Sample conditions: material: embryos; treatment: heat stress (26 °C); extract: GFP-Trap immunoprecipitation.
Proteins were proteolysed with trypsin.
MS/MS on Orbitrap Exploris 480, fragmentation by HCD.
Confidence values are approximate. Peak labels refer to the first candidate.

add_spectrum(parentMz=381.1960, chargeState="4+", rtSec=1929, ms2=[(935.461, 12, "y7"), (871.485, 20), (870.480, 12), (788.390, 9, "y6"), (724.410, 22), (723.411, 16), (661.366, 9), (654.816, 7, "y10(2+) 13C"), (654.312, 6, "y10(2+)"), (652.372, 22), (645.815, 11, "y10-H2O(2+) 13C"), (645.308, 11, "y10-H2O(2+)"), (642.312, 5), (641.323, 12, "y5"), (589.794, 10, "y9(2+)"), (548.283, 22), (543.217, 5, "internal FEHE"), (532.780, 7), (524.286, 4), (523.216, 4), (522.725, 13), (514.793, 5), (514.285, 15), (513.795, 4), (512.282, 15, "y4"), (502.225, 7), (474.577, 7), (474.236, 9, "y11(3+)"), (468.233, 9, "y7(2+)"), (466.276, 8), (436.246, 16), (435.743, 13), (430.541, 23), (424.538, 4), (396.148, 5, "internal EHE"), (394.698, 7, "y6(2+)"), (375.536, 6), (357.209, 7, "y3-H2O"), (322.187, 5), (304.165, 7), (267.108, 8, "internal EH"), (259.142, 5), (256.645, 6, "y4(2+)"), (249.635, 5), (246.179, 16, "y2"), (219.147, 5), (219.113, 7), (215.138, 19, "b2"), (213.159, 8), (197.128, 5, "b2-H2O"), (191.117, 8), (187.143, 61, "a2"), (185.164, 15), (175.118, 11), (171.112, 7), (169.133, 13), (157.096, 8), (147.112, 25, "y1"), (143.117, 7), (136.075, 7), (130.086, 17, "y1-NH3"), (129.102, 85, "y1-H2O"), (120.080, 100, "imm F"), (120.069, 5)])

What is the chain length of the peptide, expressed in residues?
Number of residues: 12.

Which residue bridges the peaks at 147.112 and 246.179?
The difference is 99.067, which corresponds to valine (V), residue mass 99.068.

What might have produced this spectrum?
TLEDKFFEHEVK
Confidence: 99%
Competing matches: none

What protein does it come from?
V-type proton ATPase subunit (vha-16, Q95YD5), residues 286 to 297.

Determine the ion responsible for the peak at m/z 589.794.
The ion at m/z 589.794 is y9(2+), corresponding to the last 9 residues (DKFFEHEVK), charge 2+.